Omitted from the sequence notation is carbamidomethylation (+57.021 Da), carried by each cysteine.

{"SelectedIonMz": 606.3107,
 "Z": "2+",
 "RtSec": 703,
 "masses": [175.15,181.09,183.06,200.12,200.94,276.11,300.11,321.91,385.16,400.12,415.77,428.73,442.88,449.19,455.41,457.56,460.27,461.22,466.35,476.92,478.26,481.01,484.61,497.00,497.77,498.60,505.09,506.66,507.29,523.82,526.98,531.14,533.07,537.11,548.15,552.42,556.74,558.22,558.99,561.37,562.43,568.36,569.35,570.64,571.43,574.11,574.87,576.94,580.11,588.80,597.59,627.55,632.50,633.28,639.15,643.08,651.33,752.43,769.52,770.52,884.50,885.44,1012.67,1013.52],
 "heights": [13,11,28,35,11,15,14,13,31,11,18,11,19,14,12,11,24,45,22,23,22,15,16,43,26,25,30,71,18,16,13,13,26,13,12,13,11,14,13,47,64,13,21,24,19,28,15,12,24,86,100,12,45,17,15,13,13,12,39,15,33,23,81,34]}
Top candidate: AQGADHATALTR (99%)
Monoisotopic mass: 1210.6054 Da
Precursor mass error: +1.2 ppm
Explained intensity: 45%
Backbone bonds with an ion: 9 of 11
Precursor neutral mass: 1210.607 Da
Residues whose order the peaks leave open: A1-Q2, A9-L10
Fragment assignments: 175.15 (y1); 183.06 (b2-17); 200.12 (b2); 276.11 (y2); 300.11 (a4); 385.16 (y7^2); 460.27 (y4); 478.26 (y9^2); 506.66 (y10^2); 561.37 (y5); 580.11 (b6); 597.59 (precursor-18^2); 632.50 (y6); 651.33 (b7); 752.43 (b8); 769.52 (y7); 770.52 (y7 M+1); 884.50 (y8); 885.44 (y8 M+1); 1012.67 (y10); 1013.52 (y10 M+1)

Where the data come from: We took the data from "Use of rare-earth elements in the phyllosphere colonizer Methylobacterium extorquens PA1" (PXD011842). The specimen is from Methylorubrum extorquens PA1. Conditions of this sample: strain: PA1; material: bacterial cells. Proteolytic enzyme: trypsin. Setup: Orbitrap Fusion, HCD. The fragment scans are low resolution (about ±0.5 m/z).